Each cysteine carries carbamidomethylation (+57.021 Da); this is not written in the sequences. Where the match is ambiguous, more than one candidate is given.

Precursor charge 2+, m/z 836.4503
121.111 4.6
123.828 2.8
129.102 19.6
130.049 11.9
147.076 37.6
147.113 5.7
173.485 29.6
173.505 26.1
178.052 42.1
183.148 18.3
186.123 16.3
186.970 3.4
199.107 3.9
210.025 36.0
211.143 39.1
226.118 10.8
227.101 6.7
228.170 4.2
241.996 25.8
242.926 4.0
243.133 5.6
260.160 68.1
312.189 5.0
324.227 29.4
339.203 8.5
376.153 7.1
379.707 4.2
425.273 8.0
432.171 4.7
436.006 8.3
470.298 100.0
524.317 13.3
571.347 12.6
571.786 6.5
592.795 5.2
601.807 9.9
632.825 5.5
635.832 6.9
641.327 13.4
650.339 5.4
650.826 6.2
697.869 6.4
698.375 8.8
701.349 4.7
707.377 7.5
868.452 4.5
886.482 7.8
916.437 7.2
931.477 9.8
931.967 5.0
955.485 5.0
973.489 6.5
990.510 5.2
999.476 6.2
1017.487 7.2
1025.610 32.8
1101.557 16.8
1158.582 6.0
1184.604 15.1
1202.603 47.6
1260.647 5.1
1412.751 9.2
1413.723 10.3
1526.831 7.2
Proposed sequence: GKPQISTSSSQTPLLQ 0.99
PTMs: none | Elemental formula: C71H122N20O26 | Theoretical neutral mass: 1670.8839 Da | Error: +1.3 ppm | Explained intensity: 58% | Cleavages seen: 8 of 15 | Protein's organism: Mus musculus | Specificity: one end was not made by the enzyme | Order not fixed by the main ion series: G1-K2, P3-I5, S6-S10
Assignments: 130.049 is y1-17, 147.076 is y1, 183.148 is internal PL-28, 186.123 is b2, 199.107 is internal TP, 211.143 is internal PL, 226.118 is internal PQ, 243.133 is y2-17, 260.160 is y2, 324.227 is internal PLL, 339.203 is internal PQI, 425.273 is internal TPLL, 470.298 is y4, 524.317 is b5, 571.347 is y5, 592.795 is b12-18^2, 601.807 is b12^2, 641.327 is b13-18^2, 650.339 is b13^2, 697.869 is b14-18^2, 698.375 is b14-18^2 iso1, 868.452 is b9-18, 955.485 is b10-18, 973.489 is b10, 1101.557 is b11, 1184.604 is b12-18, 1202.603 is b12, 1412.751 is b14

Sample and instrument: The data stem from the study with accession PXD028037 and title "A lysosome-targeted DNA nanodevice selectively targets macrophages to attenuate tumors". Organism: Mus musculus. Proteins were subjected to digestion with trypsin. Instrument: Orbitrap Fusion Lumos, HCD.